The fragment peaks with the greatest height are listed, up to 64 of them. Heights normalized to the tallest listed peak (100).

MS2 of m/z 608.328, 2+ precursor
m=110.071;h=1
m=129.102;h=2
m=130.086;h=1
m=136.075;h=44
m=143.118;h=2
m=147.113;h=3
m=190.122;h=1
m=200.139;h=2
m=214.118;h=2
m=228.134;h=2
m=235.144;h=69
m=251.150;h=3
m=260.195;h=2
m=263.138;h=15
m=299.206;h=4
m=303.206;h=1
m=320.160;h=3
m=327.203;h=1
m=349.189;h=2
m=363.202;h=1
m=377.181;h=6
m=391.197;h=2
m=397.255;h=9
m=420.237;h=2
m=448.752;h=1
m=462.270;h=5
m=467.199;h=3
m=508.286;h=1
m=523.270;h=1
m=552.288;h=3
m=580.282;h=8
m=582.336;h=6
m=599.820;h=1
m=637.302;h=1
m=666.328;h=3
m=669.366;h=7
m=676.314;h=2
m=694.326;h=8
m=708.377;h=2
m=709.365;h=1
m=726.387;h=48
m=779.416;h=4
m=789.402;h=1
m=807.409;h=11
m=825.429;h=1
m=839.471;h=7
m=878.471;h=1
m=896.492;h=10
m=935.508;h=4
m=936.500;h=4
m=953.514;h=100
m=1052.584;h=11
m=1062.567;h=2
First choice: YVGGIGSGQHLK
Assignment confidence: very high, 99%
Chemical formula: C54H86N16O16 | Theoretical neutral mass: 1214.6408 Da | Explained intensity: 84% | Bond coverage: 10 of 11 | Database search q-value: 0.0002 | Measured neutral mass: 1214.641 Da | Stretches of unproven order: G8-Q9
Labelled peaks: 110.071 -> immonium H; 129.102 -> y1-H2O; 130.086 -> y1-NH3; 136.075 -> immonium Y; 147.113 -> y1; 214.118 -> int VGG; 228.134 -> int GGI; 235.144 -> a2; 251.150 -> int HL; 260.195 -> y2; 263.138 -> b2; 320.160 -> b3; 327.203 -> int VGGI; 349.189 -> a4; 377.181 -> b4; 397.255 -> y3; 420.237 -> y8(2+); 448.752 -> y9(2+); 508.286 -> y4-NH3; 582.336 -> y5; 669.366 -> y6; 708.377 -> y7-H2O; 709.365 -> y7-NH3; 726.387 -> y7; 839.471 -> y8; 896.492 -> y9; 935.508 -> y10-H2O; 953.514 -> y10; 1052.584 -> y11

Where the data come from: The proteins were cleaved with trypsin. The spectra were recorded on Orbitrap Fusion Lumos.